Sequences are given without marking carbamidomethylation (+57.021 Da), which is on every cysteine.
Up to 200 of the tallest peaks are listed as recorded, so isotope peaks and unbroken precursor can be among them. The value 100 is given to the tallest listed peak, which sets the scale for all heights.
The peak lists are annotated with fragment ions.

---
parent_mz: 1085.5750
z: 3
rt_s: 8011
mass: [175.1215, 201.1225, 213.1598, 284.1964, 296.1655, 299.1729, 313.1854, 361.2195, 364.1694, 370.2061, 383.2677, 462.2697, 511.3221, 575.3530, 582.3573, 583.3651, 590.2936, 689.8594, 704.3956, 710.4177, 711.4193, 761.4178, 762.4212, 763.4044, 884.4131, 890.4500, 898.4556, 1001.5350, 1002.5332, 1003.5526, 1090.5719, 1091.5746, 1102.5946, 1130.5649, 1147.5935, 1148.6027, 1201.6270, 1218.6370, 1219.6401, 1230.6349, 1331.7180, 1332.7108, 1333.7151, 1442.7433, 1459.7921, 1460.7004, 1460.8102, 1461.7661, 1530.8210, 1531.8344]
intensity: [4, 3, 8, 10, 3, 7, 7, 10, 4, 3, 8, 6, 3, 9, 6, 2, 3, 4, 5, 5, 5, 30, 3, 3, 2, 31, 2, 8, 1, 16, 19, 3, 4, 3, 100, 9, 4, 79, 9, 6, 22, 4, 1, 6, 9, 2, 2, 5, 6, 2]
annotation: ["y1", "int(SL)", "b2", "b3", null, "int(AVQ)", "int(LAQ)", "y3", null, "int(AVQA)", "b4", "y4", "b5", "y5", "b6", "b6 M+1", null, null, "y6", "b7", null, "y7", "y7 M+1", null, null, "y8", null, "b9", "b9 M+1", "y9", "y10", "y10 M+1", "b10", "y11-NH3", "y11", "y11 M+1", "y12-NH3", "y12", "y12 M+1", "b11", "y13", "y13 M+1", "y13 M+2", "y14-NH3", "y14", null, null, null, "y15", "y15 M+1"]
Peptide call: LVAVQAQYQTQFFSLAQLAGSLEGELTSVR
ID confidence: 99%
Alternatives: none close
Chemical formula: C146H232N38O46
Calculated monoisotopic mass: 3253.6983 Da
Precursor mass error: +1.5 ppm
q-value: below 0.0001

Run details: The biological source of the sample is Cyprinus carpio. Sample details: material: skin mucus; treatment: Ichthyophthirius multifiliis exposure by cohabitation; time: 1 day post-exposure; group: exposed 1 day. Peptides were generated by digestion with trypsin. Instrument | TripleTOF 5600.